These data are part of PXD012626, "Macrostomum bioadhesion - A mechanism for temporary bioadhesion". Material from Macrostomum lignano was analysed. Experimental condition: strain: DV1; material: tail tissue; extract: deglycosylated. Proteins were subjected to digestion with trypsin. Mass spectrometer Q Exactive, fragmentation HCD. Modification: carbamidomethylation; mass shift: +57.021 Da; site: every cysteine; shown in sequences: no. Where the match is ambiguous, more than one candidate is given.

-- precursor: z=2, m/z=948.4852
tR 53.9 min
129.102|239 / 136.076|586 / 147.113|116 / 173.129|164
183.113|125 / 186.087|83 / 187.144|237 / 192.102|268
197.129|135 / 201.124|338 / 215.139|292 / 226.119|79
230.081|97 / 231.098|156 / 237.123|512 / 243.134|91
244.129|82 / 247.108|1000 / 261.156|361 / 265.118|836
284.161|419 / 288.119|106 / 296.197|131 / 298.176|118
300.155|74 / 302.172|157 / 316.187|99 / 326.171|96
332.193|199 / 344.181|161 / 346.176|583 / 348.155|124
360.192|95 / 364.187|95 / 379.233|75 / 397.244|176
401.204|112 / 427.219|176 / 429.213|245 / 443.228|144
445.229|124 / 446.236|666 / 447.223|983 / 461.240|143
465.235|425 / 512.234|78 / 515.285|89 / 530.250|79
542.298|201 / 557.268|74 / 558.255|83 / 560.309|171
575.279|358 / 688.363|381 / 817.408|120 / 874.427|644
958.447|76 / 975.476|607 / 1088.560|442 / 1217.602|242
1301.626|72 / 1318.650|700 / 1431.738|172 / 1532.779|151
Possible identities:
* YTVTITELTGELENANK (prob. 99%)
Modifications: none
Formula: C82H134N20O31
Bond coverage: 15 of 16
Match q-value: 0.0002
Observed mass: 1894.956 Da
Order not shown by the fragments: Y1-T2
Fragment matches: 147.113 [y1], 261.156 [y2], 332.193 [y3], 446.236 [y4], 575.279 [y5], 688.363 [y6], 817.408 [y7], 874.427 [y8], 975.476 [y9], 1088.560 [y10], 1217.602 [y11], 1318.650 [y12], 1431.738 [y13], 1532.779 [y14], 265.118 [b2], 364.187 [b3], 465.235 [b4], 129.102 [y1-18], 244.129 [y2-17], 429.213 [y4-17], 557.268 [y5-18], 558.255 [y5-17], 958.447 [y9-17], 1301.626 [y12-17], 247.108 [b2-18], 346.176 [b3-18], 447.223 [b4-18], 560.309 [b5-18], 237.123 [a2], 173.129 [internal-TV-28], 183.113 [internal-TV-18], 186.087 [internal-NA], 187.144 [internal-TI-28], 197.129 [internal-TI-18], 201.124 [internal-TV], 215.139 [internal-TI], 231.098 [internal-TE], 243.134 [internal-EL], 284.161 [internal-TVT-18], 288.119 [internal-TGE], 298.176 [internal-TIT-18], 300.155 [internal-GEL], 302.172 [internal-TVT], 316.187 [internal-TIT], 326.171 [internal-ITE-18], 344.181 [internal-ITE], 401.204 [internal-ELTG], 445.229 [internal-TITE], 136.076 [Y immonium]